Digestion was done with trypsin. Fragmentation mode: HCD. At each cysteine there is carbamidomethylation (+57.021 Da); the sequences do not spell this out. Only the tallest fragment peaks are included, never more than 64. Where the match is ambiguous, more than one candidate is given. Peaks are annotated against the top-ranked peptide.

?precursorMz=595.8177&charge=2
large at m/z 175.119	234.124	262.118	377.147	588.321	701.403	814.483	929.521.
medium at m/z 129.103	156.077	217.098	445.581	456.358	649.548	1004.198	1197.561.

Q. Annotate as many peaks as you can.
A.
701.403 y6+
929.521 y8+
234.124 a2+
262.118 b2+
588.321 y5+
377.147 b3+
814.483 y7+
175.119 y1+

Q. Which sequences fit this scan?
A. NFDILNGNKR (confidence 99%)

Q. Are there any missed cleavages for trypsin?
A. Yes: after K9 (1 in all).

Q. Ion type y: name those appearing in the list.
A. y1, y5, y6, y7 and y8.

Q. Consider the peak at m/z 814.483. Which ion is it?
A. The peak at m/z 814.483 is the ion y7+, which here means the last 7 residues (ILNGNKR), charge 1+.